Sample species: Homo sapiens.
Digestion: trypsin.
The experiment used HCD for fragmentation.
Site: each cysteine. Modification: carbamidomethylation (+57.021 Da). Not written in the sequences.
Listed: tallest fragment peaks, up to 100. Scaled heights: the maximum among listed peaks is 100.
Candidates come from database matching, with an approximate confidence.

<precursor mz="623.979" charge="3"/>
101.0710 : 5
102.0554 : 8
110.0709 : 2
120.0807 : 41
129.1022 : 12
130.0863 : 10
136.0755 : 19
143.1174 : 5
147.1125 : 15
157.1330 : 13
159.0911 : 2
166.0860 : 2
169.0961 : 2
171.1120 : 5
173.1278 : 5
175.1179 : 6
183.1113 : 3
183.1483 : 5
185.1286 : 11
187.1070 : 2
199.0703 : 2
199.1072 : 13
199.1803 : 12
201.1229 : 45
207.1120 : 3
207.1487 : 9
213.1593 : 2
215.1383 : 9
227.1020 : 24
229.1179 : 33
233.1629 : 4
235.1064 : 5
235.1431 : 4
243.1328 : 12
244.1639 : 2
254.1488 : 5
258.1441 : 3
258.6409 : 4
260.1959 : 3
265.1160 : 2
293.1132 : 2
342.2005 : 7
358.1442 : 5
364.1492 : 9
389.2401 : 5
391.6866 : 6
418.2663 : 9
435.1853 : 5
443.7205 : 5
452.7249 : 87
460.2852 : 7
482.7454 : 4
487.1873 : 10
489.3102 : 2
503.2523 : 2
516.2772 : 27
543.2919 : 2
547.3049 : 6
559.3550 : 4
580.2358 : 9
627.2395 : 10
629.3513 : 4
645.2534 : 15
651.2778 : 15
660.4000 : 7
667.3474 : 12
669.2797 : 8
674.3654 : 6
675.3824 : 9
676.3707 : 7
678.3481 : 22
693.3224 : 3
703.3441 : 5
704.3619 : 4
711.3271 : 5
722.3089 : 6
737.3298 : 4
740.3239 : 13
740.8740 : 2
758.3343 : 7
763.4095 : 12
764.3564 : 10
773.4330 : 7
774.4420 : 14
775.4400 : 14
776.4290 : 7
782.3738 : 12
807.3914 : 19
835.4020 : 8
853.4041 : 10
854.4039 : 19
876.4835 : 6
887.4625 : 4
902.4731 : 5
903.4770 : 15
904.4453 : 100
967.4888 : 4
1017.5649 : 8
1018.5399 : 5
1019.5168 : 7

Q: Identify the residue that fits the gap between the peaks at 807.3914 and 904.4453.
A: The residue mass of proline (P) is 97.0528, which matches the gap of 97.0539.

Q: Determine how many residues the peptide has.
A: 17 residues.

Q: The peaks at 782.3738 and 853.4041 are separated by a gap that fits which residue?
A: Observed 71.0303, residue mass 71.0371, matched to alanine (A).

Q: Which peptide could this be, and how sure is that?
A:
1) LASFYEAAIPEMESAIK (prob. 99%)

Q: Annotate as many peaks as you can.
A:
imm(E): 102.0554
imm(F): 120.0807
y1-H2O+: 129.1022
y1-NH3+: 130.0863
imm(Y): 136.0755
y1+: 147.1125
a2+: 157.1330
b2+: 185.1286
PE-CO internal: 199.1072
y4-NH3++: 201.1229
SF-CO internal: 207.1120
PE internal: 227.1020
SF internal: 235.1064
a3+: 244.1639
b3-H2O+: 254.1488
y2+: 260.1959
YE-CO internal: 265.1160
YE internal: 293.1132
PEM internal: 358.1442
YEA internal: 364.1492
y4+: 418.2663
YEAA internal: 435.1853
y8-H2O++: 443.7205
y8++: 452.7249
PEME internal: 487.1873
y5+: 547.3049
PEMESA internal: 645.2534
y6+: 678.3481
b6-H2O+: 693.3224
b6+: 711.3271
b7-H2O+: 764.3564
b7+: 782.3738
y7+: 807.3914
b8-H2O+: 835.4020
b8+: 853.4041
y8+: 904.4453
Probably mixed in: VPIWDQDIQFLPGSQK [z=3] - y5+ 516.2772, y7+ 776.4290, b7+ 854.4039, b8+ 967.4888, y9+ 1017.5649